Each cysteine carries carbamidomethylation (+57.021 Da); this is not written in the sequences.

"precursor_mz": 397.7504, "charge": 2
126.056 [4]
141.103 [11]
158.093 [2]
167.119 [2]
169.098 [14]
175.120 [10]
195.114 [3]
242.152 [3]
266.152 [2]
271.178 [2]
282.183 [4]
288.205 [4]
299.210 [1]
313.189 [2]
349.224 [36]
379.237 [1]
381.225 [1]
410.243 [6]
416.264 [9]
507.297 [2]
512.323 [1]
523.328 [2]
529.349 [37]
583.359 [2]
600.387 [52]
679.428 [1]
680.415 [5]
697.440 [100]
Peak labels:
ion	m/z
y(1)	175.120
y(2)	288.205
y(3)	416.264
y(4)	529.349
y(5)	600.387
y(6)	697.440
y(6)^2	349.224
b(2)	195.114
b(3)	266.152
b(4)	379.237
b(5)	507.297
y(1)-NH3	158.093
y(2)-NH3	271.178
y(4)-NH3	512.323
y(5)-NH3	583.359
y(6)-NH3	680.415
a(2)	167.119
int(PA-CO)	141.103
int(PA)	169.098
int(LQ)	242.152
int(PAL)	282.183
int(ALQ)	313.189
int(PALQ)	410.243
int(PALQI)	523.328
Top candidate: PPALQIR 99%
Elemental formula: C36H63N11O9
Precursor mass error: +6.6 ppm
Backbone bonds with an ion: 6 of 6
Organism: Homo sapiens
Residues whose order the peaks leave open: none

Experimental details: The material is from Homo sapiens. For these spectra the fragmentation method was HCD.